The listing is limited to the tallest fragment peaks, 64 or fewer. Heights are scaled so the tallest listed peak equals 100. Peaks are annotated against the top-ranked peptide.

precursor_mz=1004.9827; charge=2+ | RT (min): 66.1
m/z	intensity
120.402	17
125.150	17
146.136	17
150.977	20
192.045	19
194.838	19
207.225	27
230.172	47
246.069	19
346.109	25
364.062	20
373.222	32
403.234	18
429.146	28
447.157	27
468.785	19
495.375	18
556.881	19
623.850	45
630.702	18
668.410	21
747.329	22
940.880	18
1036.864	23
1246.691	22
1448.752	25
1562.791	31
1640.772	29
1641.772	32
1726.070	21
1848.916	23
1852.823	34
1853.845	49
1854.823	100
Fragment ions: 1246.691 (y7); 623.850 (y7^2); 1448.752 (y9); 1562.791 (y10); 346.109 (b3); 447.157 (b4); 429.146 (b4-18)
Candidates:
  [Acetyl]-GDMTNSDFYSK[TMTpro]NQR (0.90)
Elemental formula: C78[13C]7H130N22[15N]2O30S
Monoisotopic mass: 2007.9281 Da
Precursor mass error: +11.3 ppm
Backbone bonds with an ion: 4 of 13
From protein: Plasma membrane calcium-transporting ATPase 2 (Atp2b2, Q9R0K7)
Position in protein: 2-15

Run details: Species of origin: Mus musculus. Sample details: run type: fraction series; material: cerebellum; fraction: 54. Proteins were digested with trypsin. Which instrument and fragmentation? Orbitrap Exploris 480 and HCD.